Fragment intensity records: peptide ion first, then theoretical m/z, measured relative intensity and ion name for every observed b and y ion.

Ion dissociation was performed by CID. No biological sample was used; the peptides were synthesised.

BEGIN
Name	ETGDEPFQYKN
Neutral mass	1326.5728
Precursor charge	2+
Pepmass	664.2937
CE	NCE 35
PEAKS
231.098 = 20 (b2)
261.156 = 230 (y2)
398.703 = 20 (y6++)
403.146 = 30 (b4)
424.219 = 540 (y3)
463.224 = 30 (y7++)
520.738 = 10 (y8++)
532.189 = 190 (b5)
549.249 = 90 (y9++)
552.278 = 220 (y4)
598.267 = 110 (b10++)
599.772 = 50 (y10++)
629.241 = 30 (b6)
699.346 = 40 (y5)
776.310 = 60 (b7)
796.399 = 1000 (y6)
904.368 = 180 (b8)
925.441 = 110 (y7)
1040.468 = 20 (y8)
1067.432 = 160 (b9)
1097.490 = 110 (y9)
1195.527 = 40 (b10)
END

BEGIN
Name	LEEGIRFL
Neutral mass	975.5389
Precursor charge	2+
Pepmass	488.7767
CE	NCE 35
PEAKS
243.134 = 490 (b2)
279.170 = 80 (y2)
349.695 = 20 (b6++)
367.713 = 20 (y6++)
372.177 = 120 (b3)
423.229 = 150 (b7++)
429.198 = 30 (b4)
432.235 = 40 (y7++)
435.271 = 230 (y3)
542.282 = 70 (b5)
548.355 = 60 (y4)
605.377 = 310 (y5)
698.383 = 110 (b6)
734.420 = 1000 (y6)
845.452 = 60 (b7)
863.462 = 50 (y7)
END

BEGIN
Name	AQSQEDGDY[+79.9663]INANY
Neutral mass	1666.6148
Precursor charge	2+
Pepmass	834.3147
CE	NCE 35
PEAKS
287.135 = 30 (b3)
296.124 = 160 (y2)
367.161 = 70 (y3)
415.194 = 80 (b4)
481.204 = 150 (y4)
544.236 = 180 (b5)
594.288 = 290 (y5)
659.263 = 160 (b6)
716.285 = 110 (b7)
952.345 = 20 (y7)
1009.366 = 70 (y8)
1074.341 = 510 (b9)
1124.393 = 130 (y9)
1187.425 = 1000 (b10)
1253.436 = 80 (y10)
1301.468 = 390 (b11)
1372.505 = 560 (b12)
1381.494 = 20 (y11)
1468.526 = 30 (y12)
1486.548 = 20 (b13)
END